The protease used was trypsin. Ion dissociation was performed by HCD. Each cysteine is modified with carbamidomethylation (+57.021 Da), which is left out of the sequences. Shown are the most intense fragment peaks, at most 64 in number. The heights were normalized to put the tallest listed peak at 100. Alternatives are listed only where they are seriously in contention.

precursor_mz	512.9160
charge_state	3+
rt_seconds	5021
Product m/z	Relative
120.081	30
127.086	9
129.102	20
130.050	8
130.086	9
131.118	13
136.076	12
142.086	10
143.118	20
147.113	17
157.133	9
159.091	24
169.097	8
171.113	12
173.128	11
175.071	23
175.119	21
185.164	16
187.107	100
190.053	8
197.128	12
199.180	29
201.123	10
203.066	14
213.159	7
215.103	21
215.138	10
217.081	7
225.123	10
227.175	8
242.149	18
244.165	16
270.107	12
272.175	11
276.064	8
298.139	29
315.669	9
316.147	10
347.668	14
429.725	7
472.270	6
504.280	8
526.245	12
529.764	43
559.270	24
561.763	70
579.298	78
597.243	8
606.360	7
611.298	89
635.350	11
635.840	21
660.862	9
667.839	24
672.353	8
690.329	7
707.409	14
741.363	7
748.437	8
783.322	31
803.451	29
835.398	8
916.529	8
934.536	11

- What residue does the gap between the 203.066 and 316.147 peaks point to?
  Delta = 113.081; match: leucine or isoleucine (L/I) (residue mass 113.084).

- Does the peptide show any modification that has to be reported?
  Yes. The peptide carries the following: oxidation on M11.

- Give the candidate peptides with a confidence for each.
  DSIVAELDREM(ox)SR (very high)

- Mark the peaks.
  175.071 (a2) | 175.119 (y1) | 203.066 (b2) | 298.139 (b3-H2O) | 315.669 (y5-CH4SO^2+) | 316.147 (b3) | 347.668 (y5^2+) | 526.245 (y8^2+) | 529.764 (y9-CH4SO^2+) | 561.763 (y9^2+) | 579.298 (y10-CH4SO^2+) | 611.298 (y10^2+) | 635.840 (y11-CH4SO^2+) | 667.839 (y11^2+)

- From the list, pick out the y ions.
  y1, y5, y8, y9, y10 and y11.